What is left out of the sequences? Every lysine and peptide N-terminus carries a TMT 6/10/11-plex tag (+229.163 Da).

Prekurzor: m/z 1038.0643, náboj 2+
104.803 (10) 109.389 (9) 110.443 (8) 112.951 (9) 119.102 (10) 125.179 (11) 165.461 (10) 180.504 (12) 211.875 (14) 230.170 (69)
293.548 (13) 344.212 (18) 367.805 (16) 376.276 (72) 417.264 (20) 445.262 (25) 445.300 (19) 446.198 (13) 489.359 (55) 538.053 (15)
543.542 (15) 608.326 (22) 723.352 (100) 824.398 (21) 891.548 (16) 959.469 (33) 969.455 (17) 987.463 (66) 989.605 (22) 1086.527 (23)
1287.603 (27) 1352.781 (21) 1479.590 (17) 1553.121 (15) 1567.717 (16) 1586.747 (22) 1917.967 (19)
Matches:
- GGTYDTYVGSGWLIK, probability 99%
Mods: only the fixed ones | Calculated mass: 2074.1141 Da | Share of listed intensity explained: 70% | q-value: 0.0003 | Species: Canis lupus
Labelled peaks: cleaved tag (230.170), b2 (344.212), y1 (376.276), a3 (417.264), b3 (445.262), y2 (489.359), b4 (608.326), b5 (723.352), b6 (824.398), a7 (959.469), b7-H2O (969.455), b7 (987.463), y7 (989.605), b8 (1086.527), b11 (1287.603), y10 (1352.781), b13 (1586.747)

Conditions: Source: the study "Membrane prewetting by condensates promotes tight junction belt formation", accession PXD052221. The sample under study is from Canis lupus familiaris. Time-resolved APEX2 proximity proteomics of ZO-1 in MDCK-II cells after a calcium switch, to follow how tight junction composition changes during belt assembly. Samples are compared with the calcium-depleted state (time zero) using TMT10plex labelling. Sample conditions: strain: MDCK-II. Digestion: trypsin. The measurements were made on Orbitrap Fusion Lumos.